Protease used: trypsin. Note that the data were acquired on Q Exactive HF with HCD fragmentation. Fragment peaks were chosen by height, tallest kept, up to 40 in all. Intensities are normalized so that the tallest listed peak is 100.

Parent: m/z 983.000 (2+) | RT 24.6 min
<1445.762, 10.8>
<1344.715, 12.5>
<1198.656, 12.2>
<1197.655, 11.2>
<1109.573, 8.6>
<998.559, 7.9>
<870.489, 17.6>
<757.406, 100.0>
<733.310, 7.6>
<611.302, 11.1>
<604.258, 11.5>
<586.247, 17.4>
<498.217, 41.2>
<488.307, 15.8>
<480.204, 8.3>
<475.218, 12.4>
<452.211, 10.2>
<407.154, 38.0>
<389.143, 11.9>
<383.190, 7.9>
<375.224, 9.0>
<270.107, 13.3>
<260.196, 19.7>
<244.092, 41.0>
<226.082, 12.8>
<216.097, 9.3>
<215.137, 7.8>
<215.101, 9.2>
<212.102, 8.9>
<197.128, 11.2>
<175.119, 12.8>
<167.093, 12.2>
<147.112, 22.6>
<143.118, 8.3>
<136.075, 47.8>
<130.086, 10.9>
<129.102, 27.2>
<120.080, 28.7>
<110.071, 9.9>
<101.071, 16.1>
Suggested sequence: QDYLTFAQQLPGDLDIK
Confidence: almost certain
Bond coverage: 12 of 16
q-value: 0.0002
Observed mass: 1963.985 Da
Stretches of unproven order: Q1-D2, A7-Q8, P11-D13
Matched peaks: 101.071 a1; 120.080 immonium F; 129.102 y1-H2O; 130.086 y1-NH3; 136.075 immonium Y; 147.112 y1; 197.128 LT-H2O internal; 215.137 LT internal; 216.097 a2; 226.082 b2-H2O; 244.092 b2; 260.196 y2; 270.107 PGD internal; 375.224 y3; 383.190 LPGD internal; 389.143 b3-H2O; 407.154 b3; 488.307 y4; 498.217 PGDLD internal; 604.258 b5-NH3; 611.302 PGDLDI internal; 757.406 y7; 870.489 y8; 998.559 y9; 1109.573 y10-NH3; 1197.655 y11; 1198.656 y11 M+1; 1344.715 y12; 1445.762 y13